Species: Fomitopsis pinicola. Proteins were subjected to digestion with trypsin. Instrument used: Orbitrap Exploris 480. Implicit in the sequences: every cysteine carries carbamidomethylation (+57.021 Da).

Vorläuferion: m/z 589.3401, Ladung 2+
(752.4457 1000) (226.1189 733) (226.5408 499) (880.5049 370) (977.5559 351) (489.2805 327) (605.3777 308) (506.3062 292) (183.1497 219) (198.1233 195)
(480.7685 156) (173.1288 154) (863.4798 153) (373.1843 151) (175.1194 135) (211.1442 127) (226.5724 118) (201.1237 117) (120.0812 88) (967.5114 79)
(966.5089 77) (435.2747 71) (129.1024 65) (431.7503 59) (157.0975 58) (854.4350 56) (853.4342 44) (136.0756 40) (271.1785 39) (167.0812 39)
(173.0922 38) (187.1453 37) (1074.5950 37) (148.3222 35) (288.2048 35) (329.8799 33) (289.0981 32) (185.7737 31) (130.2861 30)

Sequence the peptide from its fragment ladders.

Precursor at m/z 589.3401 and 2+, hence neutral mass 1176.666 Da.

Take water plus a proton (19.018) as the start and read the y series from the C-terminus:
y1 175.1194: +156.1016 = R
y2 288.2048: +113.0854 = L/I
y3 435.2747: +147.0699 = F
y4 506.3062: +71.0315 = A
y5 605.3777: +99.0715 = V
y6 752.4457: +147.0680 = F
y7 880.5049: +128.0592 = Q
y8 977.5559: +97.0510 = P
Last y -> MH+ (whole peptide): 200.12 = possibly L/I + S, or T + V

Partial sequence: [200.12]PQFVAFLR. Read L as L or I.

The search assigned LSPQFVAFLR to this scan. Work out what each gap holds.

LS weighs 200.116, for the gap of 200.12.
Its calculated mass is 1176.666 Da, and the precursor gives 1176.666.

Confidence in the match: 99%
Assigned peaks:
175.1194 y1
288.2048 y2
435.2747 y3
506.3062 y4
605.3777 y5
752.4457 y6
880.5049 y7
977.5559 y8
489.2805 y8^2
201.1237 b2
271.1785 y2-NH3
863.4798 y7-NH3
480.7685 y8-NH3^2
173.1288 a2
198.1233 internal PQ-CO
226.1189 internal PQ
373.1843 internal PQF
120.0812 Imm-F